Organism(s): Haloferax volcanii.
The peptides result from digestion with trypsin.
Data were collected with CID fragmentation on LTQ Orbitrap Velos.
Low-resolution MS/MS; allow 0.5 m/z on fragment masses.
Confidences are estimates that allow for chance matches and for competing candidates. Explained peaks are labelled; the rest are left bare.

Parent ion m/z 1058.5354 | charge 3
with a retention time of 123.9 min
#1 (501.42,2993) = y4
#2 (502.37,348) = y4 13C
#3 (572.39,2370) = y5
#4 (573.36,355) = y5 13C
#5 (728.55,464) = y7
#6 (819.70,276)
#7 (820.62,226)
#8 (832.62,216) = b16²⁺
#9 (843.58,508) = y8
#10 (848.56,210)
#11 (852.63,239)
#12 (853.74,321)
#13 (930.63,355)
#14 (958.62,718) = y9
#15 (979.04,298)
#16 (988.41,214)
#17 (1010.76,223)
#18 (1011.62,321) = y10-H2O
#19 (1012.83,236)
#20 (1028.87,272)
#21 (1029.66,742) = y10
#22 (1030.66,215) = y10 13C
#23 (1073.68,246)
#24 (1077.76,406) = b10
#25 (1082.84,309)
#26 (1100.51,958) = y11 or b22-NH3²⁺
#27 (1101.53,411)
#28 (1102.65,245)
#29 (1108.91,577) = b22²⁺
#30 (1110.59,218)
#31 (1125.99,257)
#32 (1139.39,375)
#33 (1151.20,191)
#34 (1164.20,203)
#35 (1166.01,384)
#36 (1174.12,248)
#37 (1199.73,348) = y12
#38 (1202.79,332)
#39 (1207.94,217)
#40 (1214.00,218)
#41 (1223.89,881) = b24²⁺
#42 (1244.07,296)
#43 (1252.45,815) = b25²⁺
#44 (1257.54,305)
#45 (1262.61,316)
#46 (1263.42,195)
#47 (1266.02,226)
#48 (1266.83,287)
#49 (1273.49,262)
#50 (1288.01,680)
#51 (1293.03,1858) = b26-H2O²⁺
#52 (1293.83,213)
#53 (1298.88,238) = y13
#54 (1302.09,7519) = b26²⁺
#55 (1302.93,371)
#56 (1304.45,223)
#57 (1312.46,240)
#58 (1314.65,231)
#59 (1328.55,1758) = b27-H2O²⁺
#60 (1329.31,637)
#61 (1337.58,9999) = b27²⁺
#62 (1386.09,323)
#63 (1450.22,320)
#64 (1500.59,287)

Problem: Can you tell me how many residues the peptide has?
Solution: 31 residues.

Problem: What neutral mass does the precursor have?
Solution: From (m/z − 1.00728) × 3 we get 3172.584 Da.

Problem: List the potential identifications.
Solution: DFVKNMITGASQADNAVLVVAADDGVAPQTR (very strong)